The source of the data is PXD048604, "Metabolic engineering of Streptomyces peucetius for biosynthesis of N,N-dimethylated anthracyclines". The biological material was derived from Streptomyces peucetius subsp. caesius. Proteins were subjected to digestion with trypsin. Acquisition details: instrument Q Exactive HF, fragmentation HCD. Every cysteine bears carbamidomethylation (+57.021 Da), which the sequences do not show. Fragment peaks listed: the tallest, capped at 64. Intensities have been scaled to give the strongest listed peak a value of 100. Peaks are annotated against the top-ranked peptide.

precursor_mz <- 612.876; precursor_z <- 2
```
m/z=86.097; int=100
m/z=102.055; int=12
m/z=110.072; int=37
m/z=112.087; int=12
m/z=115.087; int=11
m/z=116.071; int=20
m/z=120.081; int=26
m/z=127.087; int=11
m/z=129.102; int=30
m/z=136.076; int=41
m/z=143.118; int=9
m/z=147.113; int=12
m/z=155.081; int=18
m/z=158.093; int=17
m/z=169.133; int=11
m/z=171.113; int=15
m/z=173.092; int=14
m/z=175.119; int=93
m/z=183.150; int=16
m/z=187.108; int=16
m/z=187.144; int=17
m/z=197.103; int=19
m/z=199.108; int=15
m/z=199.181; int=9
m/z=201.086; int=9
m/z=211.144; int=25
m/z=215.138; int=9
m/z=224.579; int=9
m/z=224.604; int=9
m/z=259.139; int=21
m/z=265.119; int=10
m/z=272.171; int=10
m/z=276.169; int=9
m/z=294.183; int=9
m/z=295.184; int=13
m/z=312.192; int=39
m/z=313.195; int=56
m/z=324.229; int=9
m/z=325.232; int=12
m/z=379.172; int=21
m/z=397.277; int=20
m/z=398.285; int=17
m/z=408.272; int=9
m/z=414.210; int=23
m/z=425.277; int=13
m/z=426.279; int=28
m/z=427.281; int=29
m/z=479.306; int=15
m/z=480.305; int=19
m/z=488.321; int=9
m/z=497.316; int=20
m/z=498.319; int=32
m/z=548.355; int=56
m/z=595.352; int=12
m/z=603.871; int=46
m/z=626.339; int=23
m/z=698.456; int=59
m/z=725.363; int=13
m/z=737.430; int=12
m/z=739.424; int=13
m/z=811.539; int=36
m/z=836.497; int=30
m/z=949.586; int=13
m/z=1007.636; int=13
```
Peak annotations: 175.119 is y1 +R; 276.169 is y2 +T; 488.321 is y4 +VL; 698.456 is y6 +PI; 811.539 is y7 +L; 548.355 is y10(2+) +AGR; 201.086 is b2 +EA; 414.210 is b4 +GR; 737.430 is b7 +LPI; 836.497 is b8 +V; 949.586 is b9 +L; 158.093 is y1-NH3; 259.139 is y2-NH3; 1007.636 is y9-NH3; 102.055 is a1; 173.092 is a2; 603.871 is parent-H2O(2+); 183.150 is internal-LP-CO; 187.144 is internal-LT-CO; 211.144 is internal-LP; 215.138 is internal-LT; 324.229 is internal-LPI; 86.097 is imm L/I; 112.087 is imm R-NH3
Possible sequences:
1) EAGRLPIVLTR (confidence 0.99)
Formula: C54H97N17O15
Calculated monoisotopic mass: 1223.7350 Da
Matched intensity: 47%
Bonds covered: 8 of 10
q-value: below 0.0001
Order not shown by the fragments: G3-R4, P6-I7